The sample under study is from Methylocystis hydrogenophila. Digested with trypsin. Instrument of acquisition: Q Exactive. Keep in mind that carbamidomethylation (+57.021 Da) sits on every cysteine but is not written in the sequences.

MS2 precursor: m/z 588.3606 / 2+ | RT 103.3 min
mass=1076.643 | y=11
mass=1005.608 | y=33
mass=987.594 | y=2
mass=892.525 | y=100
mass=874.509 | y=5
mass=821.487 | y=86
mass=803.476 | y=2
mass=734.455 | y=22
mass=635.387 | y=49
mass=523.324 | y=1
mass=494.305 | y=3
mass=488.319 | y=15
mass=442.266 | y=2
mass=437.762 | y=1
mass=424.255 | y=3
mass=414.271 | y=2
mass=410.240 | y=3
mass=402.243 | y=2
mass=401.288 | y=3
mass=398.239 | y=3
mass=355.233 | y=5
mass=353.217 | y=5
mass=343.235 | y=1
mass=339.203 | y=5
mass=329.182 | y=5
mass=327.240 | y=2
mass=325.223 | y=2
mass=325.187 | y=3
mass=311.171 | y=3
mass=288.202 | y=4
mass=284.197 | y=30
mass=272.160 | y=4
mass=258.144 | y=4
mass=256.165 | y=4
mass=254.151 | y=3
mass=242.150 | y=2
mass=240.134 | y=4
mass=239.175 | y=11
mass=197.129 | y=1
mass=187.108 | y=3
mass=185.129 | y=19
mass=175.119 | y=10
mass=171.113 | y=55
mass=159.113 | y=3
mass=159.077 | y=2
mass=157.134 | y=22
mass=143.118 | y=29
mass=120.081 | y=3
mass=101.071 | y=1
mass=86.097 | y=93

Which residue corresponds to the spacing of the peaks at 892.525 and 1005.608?
That is a gap of 113.083, so it matches leucine or isoleucine (L/I) (residue mass 113.084).

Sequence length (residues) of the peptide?
11 residues long.

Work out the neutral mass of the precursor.
Neutral mass = 2 × (m/z − 1.00728) = 1174.707 Da.

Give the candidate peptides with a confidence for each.
VAIASVFSIIR
Confidence: 99%

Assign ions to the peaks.
86.097: imm. L/I, 120.081: imm. F, 143.118: a(2), 157.134: int AI-CO, 159.077: int AS, 159.113: int SV-CO, 171.113: b(2), 175.119: y(1), 185.129: int AI, 187.108: int SV, 240.134: int ASV-H2O, 254.151: int IAS-H2O, 256.165: int AIA, 258.144: int ASV, 272.160: int IAS, 284.197: b(3), 288.202: y(2), 327.240: a(4), 355.233: b(4), 401.288: y(3), 402.243: y(7)-H2O^2+, 414.271: a(5), 424.255: b(5)-H2O, 437.762: y(8)-H2O^2+, 442.266: b(5), 488.319: y(4), 494.305: y(9)-H2O^2+, 523.324: b(6)-H2O, 635.387: y(5), 734.455: y(6), 803.476: y(7)-H2O, 821.487: y(7), 874.509: y(8)-H2O, 892.525: y(8), 987.594: y(9)-H2O, 1005.608: y(9), 1076.643: y(10)